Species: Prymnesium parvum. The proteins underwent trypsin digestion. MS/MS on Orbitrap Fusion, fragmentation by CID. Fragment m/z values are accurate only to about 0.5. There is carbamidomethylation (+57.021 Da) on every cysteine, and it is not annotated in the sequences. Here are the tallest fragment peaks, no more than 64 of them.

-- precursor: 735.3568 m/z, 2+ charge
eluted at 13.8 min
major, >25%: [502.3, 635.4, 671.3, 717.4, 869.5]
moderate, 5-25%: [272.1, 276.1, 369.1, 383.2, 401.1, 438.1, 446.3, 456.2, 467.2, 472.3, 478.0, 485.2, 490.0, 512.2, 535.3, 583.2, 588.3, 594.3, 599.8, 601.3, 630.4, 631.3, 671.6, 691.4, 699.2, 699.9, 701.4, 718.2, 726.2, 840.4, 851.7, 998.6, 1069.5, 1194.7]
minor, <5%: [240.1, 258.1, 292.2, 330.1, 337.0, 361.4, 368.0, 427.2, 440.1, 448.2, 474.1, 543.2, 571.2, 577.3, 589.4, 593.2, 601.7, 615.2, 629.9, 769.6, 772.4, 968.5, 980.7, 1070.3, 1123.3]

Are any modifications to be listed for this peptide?
No reportable modification.

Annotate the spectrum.
y2	276.1
y4	502.3
y5	630.4
y6	701.4
y7	772.4
y8	869.5
y9	998.6
y10	1069.5
y10++	535.3
y11++	599.8
y12++	635.4
y13++	699.9
b3	272.1
b4	401.1
b5	472.3
b6	601.3
b9	840.4
b10	968.5
b12	1194.7
y2-H2O	258.1
b4-H2O	383.2
b6-H2O	583.2
precursor-H2O++	726.2
y5 M+1	631.3
y10 M+1	1070.3

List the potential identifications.
- AEAEAEPAAKPEEK (confident, 99%)

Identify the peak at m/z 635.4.
The ion at m/z 635.4 is y12++, corresponding to the last 12 residues (AEAEPAAKPEEK), charge 2+.